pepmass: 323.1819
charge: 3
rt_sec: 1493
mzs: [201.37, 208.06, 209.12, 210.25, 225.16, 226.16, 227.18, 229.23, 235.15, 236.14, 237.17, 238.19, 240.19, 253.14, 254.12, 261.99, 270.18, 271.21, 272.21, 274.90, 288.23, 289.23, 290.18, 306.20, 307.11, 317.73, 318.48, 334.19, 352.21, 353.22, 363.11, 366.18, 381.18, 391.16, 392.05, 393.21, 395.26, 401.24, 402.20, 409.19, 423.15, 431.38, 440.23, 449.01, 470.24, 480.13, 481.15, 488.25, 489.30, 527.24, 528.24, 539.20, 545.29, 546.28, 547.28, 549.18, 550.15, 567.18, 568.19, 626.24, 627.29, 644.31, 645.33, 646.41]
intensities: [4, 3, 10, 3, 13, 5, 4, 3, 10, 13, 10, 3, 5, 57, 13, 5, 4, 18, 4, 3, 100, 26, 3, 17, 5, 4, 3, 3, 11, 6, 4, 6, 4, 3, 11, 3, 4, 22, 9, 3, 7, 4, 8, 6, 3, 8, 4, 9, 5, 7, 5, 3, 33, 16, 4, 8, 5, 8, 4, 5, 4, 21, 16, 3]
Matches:
  ADHVGSLLR: 99%
Error: -0.8 ppm
Bonds covered: 5 of 8
Organism: Bacillus subtilis
Marked peaks: 288.23 is y2+, 545.29 is y5+, 401.24 is y3+, 644.31 is y6+, 546.28 is y5+ isotope, 488.25 is y4+, 549.18 is b6-H2O+, 480.13 is b5+, 567.18 is b6+, 423.15 is b4+, 568.19 is b6+ isotope

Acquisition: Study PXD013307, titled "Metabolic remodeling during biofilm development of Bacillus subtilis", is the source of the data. Source species: Bacillus subtilis subsp. subtilis NCIB 3610 = ATCC 6051 = DSM 10. Experimental condition: strain: NCIB 3610; material: pellicle biofilm cells; time: 32 h. Peptides were generated by digestion with trypsin. How were the ions fragmented? By HCD. The fragment scans are low resolution (about ±0.5 m/z).